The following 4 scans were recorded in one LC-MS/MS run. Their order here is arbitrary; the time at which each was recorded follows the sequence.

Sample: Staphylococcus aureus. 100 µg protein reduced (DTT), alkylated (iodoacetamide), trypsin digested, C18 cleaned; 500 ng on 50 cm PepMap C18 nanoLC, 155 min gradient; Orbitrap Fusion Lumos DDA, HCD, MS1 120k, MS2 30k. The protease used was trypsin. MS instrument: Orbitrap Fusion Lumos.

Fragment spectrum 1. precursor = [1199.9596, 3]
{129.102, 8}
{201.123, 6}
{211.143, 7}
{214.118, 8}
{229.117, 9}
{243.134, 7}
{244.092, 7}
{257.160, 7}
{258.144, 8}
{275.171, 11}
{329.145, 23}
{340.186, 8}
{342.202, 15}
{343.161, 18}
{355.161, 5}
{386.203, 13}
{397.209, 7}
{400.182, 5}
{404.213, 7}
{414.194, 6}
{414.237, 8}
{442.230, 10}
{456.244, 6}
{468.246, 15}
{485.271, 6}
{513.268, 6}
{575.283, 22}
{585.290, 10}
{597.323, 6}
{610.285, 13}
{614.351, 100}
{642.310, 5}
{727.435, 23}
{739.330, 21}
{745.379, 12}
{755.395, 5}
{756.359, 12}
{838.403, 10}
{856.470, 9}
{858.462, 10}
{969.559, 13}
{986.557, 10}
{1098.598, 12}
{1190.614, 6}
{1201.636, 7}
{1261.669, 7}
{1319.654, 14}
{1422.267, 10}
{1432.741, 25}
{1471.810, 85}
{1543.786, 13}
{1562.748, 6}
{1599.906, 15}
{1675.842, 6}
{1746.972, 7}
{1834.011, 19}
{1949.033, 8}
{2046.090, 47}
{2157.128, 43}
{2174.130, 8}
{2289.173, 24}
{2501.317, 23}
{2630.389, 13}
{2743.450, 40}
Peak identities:
  129.102 y1-H2O
  201.123 internal-DL-CO
  211.143 internal-PL
  214.118 b3
  229.117 internal-DL
  243.134 internal-LE
  244.092 internal-NE
  257.160 y2-H2O
  258.144 y2-NH3
  275.171 y2
  329.145 b4
  340.186 internal-ELP
  342.202 internal-EVL
  343.161 internal-NEV
  386.203 y3-H2O
  404.213 y3
  414.237 a5
  442.230 b5
  456.244 internal-NEVL
  468.246 internal-PLEQ
  485.271 a6
  513.268 b6
  575.283 internal-PN(+0.98)SFK
  597.323 y5-NH3
  610.285 b7-NH3
  614.351 y5
  727.435 y6
  739.330 b8-NH3
  745.379 internal-PLYELE
  756.359 b8
  838.403 b9-NH3
  856.470 y7
  969.559 y8
  1098.598 y9
  1201.636 y20^2
  1261.669 y10
  1471.810 y12
  1599.906 y13
  1746.972 y14
  1834.011 y15
  1949.033 y16
  2046.090 y17
  2157.128 y18-NH3
  2174.130 y18
  2289.173 y19
  2501.317 y21
  2630.389 y22
  2743.450 y23
Putative peptide: GGVDLANEVLEVIDQPN(+0.98)SFKPLYELELPLEQK - 98%
Retention time: 135.0 min

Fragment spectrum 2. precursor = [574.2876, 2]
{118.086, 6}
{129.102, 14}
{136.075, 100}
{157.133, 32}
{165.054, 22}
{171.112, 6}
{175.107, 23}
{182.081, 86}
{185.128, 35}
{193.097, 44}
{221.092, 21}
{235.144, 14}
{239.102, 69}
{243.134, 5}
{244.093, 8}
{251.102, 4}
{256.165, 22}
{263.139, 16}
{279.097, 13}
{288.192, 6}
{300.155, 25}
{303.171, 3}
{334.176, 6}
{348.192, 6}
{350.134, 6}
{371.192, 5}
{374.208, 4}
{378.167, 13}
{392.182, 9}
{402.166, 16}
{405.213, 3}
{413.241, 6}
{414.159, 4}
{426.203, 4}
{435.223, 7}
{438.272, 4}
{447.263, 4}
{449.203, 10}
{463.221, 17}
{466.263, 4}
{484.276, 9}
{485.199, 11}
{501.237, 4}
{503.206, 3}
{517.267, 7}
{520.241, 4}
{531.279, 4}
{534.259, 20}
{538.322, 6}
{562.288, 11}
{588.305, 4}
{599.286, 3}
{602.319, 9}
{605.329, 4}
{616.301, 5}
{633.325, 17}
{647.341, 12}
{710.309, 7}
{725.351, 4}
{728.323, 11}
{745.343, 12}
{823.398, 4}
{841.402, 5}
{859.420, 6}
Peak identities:
  136.075 imm Y
  157.133 a2
  182.081 y1
  185.128 b2
  221.092 y2-H2O
  235.144 internal-YV-CO
  239.102 y2
  251.102 internal-DY-CO
  256.165 b3
  263.139 internal-YV
  279.097 internal-DY
  300.155 internal-ALD
  378.167 internal-DYV
  392.182 internal-LDY
  402.166 y3
  413.241 internal-LALD
  426.203 internal-YVY
  463.221 internal-ALDY
  466.263 b5-H2O
  484.276 b5
  501.237 y4
  647.341 b6
Putative peptide: ALALDYVYGY - 99%
Retention time: 116.2 min

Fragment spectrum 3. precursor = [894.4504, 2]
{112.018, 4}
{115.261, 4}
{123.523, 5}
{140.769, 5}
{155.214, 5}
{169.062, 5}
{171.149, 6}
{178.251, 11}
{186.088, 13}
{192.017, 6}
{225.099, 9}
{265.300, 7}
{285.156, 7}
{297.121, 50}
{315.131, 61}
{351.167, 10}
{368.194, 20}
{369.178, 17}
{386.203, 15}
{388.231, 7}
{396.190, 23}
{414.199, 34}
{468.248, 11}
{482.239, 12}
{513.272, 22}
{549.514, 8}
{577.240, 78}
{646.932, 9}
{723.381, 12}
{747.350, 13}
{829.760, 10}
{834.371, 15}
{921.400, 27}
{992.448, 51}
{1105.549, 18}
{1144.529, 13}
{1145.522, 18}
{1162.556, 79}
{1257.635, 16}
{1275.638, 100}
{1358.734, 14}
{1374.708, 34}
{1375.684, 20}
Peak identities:
  169.062 b2-H2O
  186.088 internal-GQ
  225.099 internal-HS
  285.156 internal-GQV
  297.121 b3-H2O
  315.131 b3
  386.203 a4
  396.190 b4-H2O
  414.199 b4
  513.272 b5
  577.240 y5
  747.350 y7
  834.371 y8
  992.448 y10
  1145.522 y12-NH3
  1162.556 y12
  1257.635 y13-H2O
  1275.638 y13
  1374.708 y14
Putative peptide: EGQVVIGLASSGIHSNGY - 99%
Retention time: 67.9 min

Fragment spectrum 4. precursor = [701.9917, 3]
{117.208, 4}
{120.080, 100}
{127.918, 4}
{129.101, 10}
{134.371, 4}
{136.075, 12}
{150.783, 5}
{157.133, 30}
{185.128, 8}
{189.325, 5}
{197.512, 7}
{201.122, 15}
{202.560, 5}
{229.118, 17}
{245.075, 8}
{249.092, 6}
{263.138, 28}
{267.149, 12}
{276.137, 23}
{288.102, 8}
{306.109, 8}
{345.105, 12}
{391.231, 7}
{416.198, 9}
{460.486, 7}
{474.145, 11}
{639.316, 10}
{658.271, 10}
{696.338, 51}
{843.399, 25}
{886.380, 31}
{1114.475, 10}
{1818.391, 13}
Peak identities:
  120.080 imm F
  157.133 a2
  185.128 b2
  201.122 internal-ID-CO
  229.118 internal-ID
  245.075 internal-DE
  249.092 internal-TM(+15.99)
  263.138 y2
  276.137 internal-M(+15.99)K
  288.102 internal-GTM(+15.99)-H2O
  306.109 internal-GTM(+15.99)
  345.105 internal-DND
  391.231 y3
  474.145 internal-DNDE
  639.316 y5
  658.271 b6
  696.338 y6
  843.399 y7
  886.380 b8
  1114.475 b10
Putative peptide: AIDNDEVEVEFFGTM(+15.99)KPF - 99%
Retention time: 117.5 min